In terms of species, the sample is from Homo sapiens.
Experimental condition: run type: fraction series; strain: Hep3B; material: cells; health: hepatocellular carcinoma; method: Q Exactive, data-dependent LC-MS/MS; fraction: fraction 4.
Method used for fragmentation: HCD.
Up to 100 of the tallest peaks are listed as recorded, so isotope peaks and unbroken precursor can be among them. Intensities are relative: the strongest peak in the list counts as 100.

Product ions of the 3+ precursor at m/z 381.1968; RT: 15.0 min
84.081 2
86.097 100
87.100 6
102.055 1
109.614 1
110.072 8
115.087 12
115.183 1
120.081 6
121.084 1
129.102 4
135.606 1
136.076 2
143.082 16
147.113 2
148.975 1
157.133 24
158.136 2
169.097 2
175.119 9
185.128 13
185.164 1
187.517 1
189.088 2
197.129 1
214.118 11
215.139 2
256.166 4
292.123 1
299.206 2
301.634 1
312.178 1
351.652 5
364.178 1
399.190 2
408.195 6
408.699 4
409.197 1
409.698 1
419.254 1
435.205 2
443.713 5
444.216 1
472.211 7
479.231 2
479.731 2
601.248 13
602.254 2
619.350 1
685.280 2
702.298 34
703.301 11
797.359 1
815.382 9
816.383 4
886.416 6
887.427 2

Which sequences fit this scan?
- LAAALTEC(cam)HR | confident

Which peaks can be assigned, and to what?
86.10 imm L/I, 87.10 imm L/I iso1, 102.06 imm E, 110.07 imm H, 115.09 int AA-CO, 143.08 int AA, 157.13 a_2+, 158.14 a_2+ iso1, 175.12 y_1+, 185.13 b_2+, 197.13 int LT-H2O, 214.12 int AAA, 215.14 int LT, 256.17 b_3+, 292.12 y_4-H2O++, 312.18 y_2+, 351.65 y_5++, 399.19 y_6-H2O++, 408.20 y_6++, 408.70 y_6++ iso1, 409.20 y_6++ iso2, 409.70 y_6++ iso3, 435.21 y_7-NH3++, 443.71 y_7++, 444.22 y_7++ iso1, 472.21 y_3+, 479.23 y_8++, 479.73 y_8++ iso1, 601.25 y_4+, 602.25 y_4+ iso1, 702.30 y_5+, 703.30 y_5+ iso1, 815.38 y_6+, 816.38 y_6+ iso1, 886.42 y_7+, 887.43 y_7+ iso1

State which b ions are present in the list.
b2 and b3.

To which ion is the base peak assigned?
The peak at m/z 86.097 comes from imm L/I, that is, the immonium ion of leucine or isoleucine.

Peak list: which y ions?
y1, y2, y3, y4, y5, y6, y7 and y8.